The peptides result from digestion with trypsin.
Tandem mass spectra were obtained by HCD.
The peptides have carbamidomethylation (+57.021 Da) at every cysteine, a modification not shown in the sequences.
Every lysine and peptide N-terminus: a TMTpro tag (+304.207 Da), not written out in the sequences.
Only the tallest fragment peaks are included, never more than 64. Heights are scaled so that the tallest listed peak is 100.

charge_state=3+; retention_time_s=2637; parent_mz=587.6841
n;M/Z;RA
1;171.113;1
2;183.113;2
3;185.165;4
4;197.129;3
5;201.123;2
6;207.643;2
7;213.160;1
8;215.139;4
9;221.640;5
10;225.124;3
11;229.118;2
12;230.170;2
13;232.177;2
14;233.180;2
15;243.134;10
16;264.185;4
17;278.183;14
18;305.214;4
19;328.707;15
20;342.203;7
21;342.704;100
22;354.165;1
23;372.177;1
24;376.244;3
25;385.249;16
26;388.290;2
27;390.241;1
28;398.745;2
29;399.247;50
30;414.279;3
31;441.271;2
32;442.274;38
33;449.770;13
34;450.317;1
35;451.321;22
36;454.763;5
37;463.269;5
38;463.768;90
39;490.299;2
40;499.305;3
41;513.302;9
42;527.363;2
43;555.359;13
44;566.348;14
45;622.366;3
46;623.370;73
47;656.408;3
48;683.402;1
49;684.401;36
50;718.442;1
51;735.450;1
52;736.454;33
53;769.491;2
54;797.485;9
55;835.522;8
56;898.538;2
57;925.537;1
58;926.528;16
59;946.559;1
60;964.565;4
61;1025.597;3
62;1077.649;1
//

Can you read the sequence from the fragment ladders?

The precursor is at m/z 587.6841, its charge is 3+, and its neutral mass is 1760.030 Da.

y ions read from the C-terminal end; the starting point is water plus a proton (19.018):
y1 451.321: +432.303 = K(+304.21)
y2 566.348: +115.027 = D
y3 623.370: +57.022 = G
y4 736.454: +113.084 = L/I
y5 835.522: +99.068 = V
y6 964.565: +129.043 = a mass that would fit E
y7 1077.649: +113.084 = L/I
MH+ exceeds the last y ion by 683.39, corresponding to a gap (residues unknown)

b-ion series, N-terminus onward, starting at 1.007 (a proton):
b1 442.274: +441.267 = H with the terminal +304.21
b2 555.359: +113.085 = L/I
b3 684.401: +129.042 = E
b4 797.485: +113.084 = L/I
b5 926.528: +129.043 = a mass that would fit E
b6 1025.597: +99.069 = V

So far the sequence reads HLEL[129.043]VLGDK, with masses in place of the unread parts. L = Leu or Ile.

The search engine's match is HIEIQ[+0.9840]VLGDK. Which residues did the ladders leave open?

- Q[+0.9840]: calculated 129.043, observed 129.043
Its calculated mass is 1760.033 Da, and the precursor gives 1760.030.

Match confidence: 0.99
Fragment ions:
| m/z | ion |
|---|---|
| 171.11 | internal LG |
| 185.17 | internal VL-CO |
| 201.12 | internal Q[+0.9840]V-CO |
| 213.16 | internal VL |
| 215.14 | internal IE-CO |
| 221.64 | b1++ |
| 225.12 | internal IE-H2O |
| 229.12 | internal Q[+0.9840]V |
| 243.13 | internal IE |
| 278.18 | b2++ |
| 305.21 | intact tag |
| 342.20 | internal IQ[+0.9840]V |
| 342.70 | b3++ |
| 354.17 | internal EIQ[+0.9840]-H2O |
| 372.18 | internal EIQ[+0.9840] |
| 390.24 | b4-H2O++ |
| 399.25 | b4++ |
| 414.28 | a1 |
| 442.27 | b1 |
| 451.32 | y1 |
| 454.76 | b5-H2O++ |
| 463.77 | b5++ |
| 513.30 | b6++ |
| 527.36 | a2 |
| 555.36 | b2 |
| 566.35 | y2 |
| 623.37 | y3 |
| 656.41 | a3 |
| 684.40 | b3 |
| 718.44 | y4-H2O |
| 736.45 | y4 |
| 769.49 | a4 |
| 797.49 | b4 |
| 835.52 | y5 |
| 898.54 | a5 |
| 926.53 | b5 |
| 946.56 | y6-H2O |
| 964.57 | y6 |
| 1025.60 | b6 |
| 1077.65 | y7 |